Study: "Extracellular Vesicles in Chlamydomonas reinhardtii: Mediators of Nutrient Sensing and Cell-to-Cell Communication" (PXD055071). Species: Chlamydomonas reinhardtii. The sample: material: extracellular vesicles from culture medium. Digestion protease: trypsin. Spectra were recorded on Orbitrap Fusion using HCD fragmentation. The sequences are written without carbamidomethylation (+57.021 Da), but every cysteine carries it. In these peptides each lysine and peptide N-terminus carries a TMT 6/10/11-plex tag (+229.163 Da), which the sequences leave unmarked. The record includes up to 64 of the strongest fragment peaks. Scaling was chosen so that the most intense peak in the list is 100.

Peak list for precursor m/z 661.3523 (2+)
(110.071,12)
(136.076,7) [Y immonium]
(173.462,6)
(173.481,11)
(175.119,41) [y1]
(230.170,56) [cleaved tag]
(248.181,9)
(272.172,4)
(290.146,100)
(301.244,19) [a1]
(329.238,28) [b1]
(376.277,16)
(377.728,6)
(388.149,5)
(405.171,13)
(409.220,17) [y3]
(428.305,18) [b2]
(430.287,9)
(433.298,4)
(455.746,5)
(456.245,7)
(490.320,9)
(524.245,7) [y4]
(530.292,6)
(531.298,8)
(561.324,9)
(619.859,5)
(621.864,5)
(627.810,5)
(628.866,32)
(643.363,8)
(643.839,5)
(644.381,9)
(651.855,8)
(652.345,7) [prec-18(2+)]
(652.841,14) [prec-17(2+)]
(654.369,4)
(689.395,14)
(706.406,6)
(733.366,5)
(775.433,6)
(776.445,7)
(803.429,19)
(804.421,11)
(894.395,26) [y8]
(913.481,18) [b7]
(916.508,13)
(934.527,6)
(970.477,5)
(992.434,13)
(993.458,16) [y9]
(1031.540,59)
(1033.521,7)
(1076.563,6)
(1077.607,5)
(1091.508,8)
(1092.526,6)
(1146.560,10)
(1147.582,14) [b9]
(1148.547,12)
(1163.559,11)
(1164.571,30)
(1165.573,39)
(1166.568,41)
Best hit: VVPGTDDYAR - high
Modified residues: only the fixed ones; Monoisotopic mass: 1320.6877 Da; Mass error: +1.8 ppm; Intensity explained: 30%; Source protein: EGF-like domain-containing protein (CHLRE_02g116600v5, A0A2K3E3C0); Organism: Chlamydomonas reinhardtii; Order taken from the database: P3-D6, Y8-A9